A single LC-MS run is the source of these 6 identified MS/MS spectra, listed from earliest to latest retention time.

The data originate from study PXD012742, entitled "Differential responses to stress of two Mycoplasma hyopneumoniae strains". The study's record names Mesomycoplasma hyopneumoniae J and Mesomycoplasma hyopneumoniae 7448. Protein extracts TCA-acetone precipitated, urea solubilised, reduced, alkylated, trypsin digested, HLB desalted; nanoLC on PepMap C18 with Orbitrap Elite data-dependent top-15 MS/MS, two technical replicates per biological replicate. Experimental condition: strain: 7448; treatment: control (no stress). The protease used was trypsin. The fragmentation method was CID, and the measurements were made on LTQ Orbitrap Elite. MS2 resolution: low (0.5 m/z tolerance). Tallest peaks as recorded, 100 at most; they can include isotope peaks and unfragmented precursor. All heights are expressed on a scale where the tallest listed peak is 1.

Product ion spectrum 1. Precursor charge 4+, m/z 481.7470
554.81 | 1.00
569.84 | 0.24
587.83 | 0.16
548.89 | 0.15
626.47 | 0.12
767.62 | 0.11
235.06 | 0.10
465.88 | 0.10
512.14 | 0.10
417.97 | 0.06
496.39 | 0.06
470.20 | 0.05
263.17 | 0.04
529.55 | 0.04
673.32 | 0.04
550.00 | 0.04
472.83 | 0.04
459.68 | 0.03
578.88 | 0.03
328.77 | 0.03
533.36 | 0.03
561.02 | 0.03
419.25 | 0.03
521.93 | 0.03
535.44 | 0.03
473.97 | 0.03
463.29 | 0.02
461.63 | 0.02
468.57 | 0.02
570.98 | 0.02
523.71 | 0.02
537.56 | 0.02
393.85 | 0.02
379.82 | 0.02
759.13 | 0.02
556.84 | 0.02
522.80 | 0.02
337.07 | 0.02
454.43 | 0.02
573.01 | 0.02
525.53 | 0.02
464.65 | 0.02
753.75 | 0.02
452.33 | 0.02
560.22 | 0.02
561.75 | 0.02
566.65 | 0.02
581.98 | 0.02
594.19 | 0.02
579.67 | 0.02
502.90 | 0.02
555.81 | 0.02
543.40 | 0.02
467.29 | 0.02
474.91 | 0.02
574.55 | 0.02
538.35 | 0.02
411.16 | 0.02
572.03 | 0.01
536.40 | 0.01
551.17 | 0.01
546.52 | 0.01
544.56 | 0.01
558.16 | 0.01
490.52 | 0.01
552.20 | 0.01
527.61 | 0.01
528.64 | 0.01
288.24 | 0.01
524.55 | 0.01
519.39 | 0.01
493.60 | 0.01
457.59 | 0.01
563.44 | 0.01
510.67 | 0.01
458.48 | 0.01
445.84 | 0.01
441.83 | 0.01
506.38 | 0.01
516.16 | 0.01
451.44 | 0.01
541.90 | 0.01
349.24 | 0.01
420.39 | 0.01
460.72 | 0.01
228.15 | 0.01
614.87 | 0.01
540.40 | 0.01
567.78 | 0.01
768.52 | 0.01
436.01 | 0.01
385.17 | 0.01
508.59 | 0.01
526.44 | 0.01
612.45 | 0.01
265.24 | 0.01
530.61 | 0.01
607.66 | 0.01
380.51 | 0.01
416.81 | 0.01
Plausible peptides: {"YVKPGQIM[+15.9949]AKDEEMIR": 0.99}
Calculated mass: 1922.9594 Da
Explained intensity: 56%
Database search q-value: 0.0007
Residues whose order the peaks leave open: P4-Q6, A9-E13, M14-R16
Interpreted peaks: 235.06 [a2], 263.17 [b2], 419.25 [y3], 420.39 [y3 isotope], 496.39 [y8++], 512.14 [y13+++], 548.89 [y14-H2O+++], 554.81 [y14+++], 569.84 [y9++], 587.83 [y15+++], 626.47 [y10++], 673.32 [b6], 767.62 [y13++]

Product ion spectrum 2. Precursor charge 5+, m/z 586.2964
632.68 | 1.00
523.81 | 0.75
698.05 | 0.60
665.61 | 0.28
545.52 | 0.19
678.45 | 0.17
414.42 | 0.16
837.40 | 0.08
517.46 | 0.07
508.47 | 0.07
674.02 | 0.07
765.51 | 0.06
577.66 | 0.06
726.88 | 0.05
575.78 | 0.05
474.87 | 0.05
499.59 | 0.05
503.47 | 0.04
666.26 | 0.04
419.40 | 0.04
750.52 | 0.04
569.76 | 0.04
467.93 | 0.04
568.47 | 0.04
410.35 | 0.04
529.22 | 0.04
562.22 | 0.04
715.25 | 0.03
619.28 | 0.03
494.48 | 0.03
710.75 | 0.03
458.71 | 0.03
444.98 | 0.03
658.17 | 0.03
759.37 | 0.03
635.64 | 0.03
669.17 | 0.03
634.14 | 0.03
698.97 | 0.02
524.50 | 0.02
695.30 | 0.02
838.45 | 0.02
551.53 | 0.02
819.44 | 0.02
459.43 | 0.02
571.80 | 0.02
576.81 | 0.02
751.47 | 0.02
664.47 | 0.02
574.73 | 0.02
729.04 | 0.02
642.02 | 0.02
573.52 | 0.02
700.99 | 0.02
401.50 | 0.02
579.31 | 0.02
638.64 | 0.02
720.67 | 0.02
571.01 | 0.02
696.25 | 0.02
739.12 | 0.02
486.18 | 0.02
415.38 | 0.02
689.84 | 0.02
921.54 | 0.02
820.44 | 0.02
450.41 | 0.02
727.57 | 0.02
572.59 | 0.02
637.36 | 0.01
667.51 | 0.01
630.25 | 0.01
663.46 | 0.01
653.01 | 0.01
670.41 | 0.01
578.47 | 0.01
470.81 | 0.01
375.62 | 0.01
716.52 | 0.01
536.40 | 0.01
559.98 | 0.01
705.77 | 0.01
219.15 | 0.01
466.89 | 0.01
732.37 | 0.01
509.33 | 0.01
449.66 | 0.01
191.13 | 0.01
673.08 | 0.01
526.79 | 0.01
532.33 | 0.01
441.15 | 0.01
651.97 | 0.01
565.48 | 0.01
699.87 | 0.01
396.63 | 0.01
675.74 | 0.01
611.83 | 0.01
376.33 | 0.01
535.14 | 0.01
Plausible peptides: {"AFKNSSDSPVFYQNGTKNDPLRQSAR": 0.90}
Calculated mass: 2926.4322 Da
Explained intensity: 41%
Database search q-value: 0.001
Residues whose order the peaks leave open: A1-D7, F11-D19, P20-R26
Interpreted peaks: 414.42 [y7++], 632.68 [y16+++], 665.61 [y17+++], 698.05 [y18+++], 750.52 [b7], 751.47 [b7 isotope], 819.44 [b8-H2O], 837.40 [b8], 838.45 [b8 isotope]

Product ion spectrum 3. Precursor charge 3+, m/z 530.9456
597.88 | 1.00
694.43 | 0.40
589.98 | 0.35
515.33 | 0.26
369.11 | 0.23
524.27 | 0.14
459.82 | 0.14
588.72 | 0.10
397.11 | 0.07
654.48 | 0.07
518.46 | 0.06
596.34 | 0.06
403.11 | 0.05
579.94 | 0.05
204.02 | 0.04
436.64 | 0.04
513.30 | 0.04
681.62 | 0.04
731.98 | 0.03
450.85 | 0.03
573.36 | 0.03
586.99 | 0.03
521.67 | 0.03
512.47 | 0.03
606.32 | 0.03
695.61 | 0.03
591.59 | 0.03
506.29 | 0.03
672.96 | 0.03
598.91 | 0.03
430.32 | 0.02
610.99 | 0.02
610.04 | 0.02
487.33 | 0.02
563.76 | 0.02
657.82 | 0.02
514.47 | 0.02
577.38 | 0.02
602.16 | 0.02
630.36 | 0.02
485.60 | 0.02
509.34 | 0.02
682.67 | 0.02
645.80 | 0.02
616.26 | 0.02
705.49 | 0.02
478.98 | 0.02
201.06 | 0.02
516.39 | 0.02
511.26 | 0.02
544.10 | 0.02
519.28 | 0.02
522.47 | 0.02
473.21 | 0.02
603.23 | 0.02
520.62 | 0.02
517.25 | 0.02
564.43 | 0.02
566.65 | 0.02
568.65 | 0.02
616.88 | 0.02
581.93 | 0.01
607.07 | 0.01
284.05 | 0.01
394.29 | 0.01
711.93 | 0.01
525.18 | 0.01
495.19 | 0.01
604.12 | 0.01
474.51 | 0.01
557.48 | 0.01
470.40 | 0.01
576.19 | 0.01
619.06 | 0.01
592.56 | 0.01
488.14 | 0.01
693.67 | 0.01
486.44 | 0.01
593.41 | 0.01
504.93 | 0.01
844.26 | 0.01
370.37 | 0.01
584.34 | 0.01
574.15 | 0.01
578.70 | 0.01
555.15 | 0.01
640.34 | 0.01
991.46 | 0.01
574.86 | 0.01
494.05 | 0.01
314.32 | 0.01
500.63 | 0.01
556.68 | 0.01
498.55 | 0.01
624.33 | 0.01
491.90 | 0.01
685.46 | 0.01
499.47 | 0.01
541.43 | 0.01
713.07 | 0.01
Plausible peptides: {"[-17.0265]-QGDIFELTTRKDGK": 0.99}
Calculated mass: 1589.8049 Da
Explained intensity: 53%
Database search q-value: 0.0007
Residues whose order the peaks leave open: Q1-D3, L7-D12, G13-K14
Interpreted peaks: 204.02 [y2], 369.11 [a4], 397.11 [b4], 459.82 [y8++], 515.33 [y9-H2O++], 524.27 [y9++], 588.72 [y10-H2O++], 597.88 [y10++], 654.48 [y11++], 694.43 [b12++]

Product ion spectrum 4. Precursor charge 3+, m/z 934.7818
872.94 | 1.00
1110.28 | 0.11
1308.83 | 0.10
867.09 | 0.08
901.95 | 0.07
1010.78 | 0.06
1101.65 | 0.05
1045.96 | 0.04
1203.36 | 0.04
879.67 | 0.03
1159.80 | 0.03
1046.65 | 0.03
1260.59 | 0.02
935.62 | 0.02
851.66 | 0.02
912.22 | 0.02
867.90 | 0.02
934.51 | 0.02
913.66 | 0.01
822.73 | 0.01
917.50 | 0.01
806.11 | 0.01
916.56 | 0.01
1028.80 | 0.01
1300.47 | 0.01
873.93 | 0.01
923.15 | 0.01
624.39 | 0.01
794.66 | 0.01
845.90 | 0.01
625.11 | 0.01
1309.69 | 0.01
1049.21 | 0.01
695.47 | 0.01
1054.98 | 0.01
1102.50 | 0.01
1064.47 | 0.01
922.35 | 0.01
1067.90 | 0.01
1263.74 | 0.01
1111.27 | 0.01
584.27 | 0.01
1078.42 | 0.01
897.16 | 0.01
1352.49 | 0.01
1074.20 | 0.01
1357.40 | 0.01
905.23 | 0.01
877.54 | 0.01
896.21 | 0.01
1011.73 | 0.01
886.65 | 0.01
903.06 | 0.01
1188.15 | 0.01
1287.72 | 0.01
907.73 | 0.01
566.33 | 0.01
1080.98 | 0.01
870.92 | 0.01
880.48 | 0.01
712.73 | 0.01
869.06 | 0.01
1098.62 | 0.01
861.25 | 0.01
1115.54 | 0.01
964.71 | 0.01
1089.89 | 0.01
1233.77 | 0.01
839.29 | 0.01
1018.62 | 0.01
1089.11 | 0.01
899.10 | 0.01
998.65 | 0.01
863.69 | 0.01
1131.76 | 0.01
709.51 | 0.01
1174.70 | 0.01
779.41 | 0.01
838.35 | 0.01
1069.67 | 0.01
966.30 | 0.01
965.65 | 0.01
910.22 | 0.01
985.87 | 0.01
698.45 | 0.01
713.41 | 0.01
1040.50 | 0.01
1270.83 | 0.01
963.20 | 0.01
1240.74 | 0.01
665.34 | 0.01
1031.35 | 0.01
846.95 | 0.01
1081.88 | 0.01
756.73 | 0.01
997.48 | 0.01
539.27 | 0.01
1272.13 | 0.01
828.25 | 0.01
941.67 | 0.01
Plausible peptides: {"VSPNSVQAYVM[+15.9949]GEHGDSSFVAYSNIK": 0.90}
Calculated mass: 2801.2967 Da
Explained intensity: 61%
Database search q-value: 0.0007
Residues whose order the peaks leave open: P3-N4, Q7-A8, Y9-K26
Interpreted peaks: 872.94 [y24+++], 901.95 [y25+++], 1010.78 [y18++], 1110.28 [y20++], 1159.80 [y21++], 1203.36 [y22++], 1308.83 [y24++]

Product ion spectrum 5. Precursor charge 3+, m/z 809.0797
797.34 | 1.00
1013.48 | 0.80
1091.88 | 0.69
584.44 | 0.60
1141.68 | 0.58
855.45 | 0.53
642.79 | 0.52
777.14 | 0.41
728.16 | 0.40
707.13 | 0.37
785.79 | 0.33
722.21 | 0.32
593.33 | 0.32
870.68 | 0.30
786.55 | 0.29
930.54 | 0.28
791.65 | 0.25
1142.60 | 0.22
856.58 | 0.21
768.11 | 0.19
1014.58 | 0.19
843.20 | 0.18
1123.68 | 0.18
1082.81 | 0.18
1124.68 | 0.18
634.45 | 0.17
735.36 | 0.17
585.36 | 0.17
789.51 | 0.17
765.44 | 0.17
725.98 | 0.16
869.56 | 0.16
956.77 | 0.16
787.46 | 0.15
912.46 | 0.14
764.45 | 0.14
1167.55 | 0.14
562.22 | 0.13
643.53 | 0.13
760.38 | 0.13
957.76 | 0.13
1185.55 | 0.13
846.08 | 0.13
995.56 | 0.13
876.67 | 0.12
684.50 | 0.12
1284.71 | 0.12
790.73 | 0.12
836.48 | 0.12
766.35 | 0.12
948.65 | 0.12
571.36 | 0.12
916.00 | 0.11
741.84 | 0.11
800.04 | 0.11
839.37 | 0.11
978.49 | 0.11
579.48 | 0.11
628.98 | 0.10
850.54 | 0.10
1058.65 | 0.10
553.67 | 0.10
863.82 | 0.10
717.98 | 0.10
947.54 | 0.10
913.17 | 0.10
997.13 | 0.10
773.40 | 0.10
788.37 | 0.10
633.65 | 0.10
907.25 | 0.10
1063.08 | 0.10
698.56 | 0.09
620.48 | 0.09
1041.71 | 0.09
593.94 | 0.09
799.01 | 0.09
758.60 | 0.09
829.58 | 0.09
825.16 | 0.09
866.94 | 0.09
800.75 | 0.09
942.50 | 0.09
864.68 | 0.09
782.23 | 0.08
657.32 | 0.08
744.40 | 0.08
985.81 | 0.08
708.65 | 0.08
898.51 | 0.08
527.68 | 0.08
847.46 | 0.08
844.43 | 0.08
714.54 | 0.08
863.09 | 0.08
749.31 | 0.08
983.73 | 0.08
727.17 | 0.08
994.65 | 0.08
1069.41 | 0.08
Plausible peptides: {"ENPNFARENLVQGTPTSLFYK": 0.99}
Calculated mass: 2424.2074 Da
Explained intensity: 35%
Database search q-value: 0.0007
Residues whose order the peaks leave open: E1-N2, P3-F5, A6-R7, E8-L10, P15-T16, S17-F19, Y20-K21
Interpreted peaks: 571.36 [y10++], 593.33 [b10++], 642.79 [b11++], 657.32 [y5], 707.13 [b12++], 728.16 [y19+++], 735.36 [b13++], 785.79 [b14++], 799.01 [y14++], 855.45 [y7], 856.58 [y7 isotope], 912.46 [y16++], 1013.48 [y9], 1014.58 [y9 isotope], 1058.65 [b19++], 1091.88 [y19++], 1141.68 [y10], 1142.60 [y10 isotope], 1185.55 [b10], 1284.71 [b11]

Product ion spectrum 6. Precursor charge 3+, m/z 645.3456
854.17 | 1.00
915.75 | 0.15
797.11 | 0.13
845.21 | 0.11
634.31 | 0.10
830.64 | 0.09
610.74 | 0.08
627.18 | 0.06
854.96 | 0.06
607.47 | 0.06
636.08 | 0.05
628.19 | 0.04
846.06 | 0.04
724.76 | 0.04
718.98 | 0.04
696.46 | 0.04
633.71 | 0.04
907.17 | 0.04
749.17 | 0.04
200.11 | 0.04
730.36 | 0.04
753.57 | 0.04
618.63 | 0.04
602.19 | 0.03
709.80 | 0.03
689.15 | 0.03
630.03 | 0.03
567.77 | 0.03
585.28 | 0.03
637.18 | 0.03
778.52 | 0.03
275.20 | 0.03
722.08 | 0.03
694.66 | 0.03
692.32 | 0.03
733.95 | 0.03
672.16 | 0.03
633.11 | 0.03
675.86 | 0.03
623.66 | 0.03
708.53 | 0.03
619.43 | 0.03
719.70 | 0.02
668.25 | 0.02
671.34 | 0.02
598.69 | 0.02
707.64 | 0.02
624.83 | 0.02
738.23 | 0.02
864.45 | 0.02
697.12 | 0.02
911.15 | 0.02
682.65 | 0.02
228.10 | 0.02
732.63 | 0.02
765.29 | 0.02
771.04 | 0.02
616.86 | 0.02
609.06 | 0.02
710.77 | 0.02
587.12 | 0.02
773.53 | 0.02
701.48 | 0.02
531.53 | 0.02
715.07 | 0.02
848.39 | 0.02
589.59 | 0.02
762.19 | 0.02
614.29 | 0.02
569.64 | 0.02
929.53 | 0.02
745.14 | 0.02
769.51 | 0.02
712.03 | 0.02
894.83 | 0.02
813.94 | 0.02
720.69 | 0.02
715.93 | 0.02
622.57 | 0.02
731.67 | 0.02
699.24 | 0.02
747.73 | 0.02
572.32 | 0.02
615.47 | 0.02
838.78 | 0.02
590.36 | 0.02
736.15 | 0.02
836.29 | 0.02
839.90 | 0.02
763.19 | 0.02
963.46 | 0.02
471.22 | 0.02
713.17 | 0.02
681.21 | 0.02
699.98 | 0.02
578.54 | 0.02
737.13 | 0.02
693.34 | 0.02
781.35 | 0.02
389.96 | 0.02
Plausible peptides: {"NINSEIEKIDQLFDKK": 0.99}
Calculated mass: 1933.0157 Da
Explained intensity: 39%
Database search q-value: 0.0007
Residues whose order the peaks leave open: N1-I2, S4-I6, E7-D10, Q11-D14
Interpreted peaks: 200.11 [a2], 228.10 [b2], 275.20 [y2], 634.31 [b11-NH3++ or b11-H2O++], 671.34 [b6], 778.52 [y6], 797.11 [y13++], 830.64 [b14++], 845.21 [y14-H2O++], 854.17 [y14++]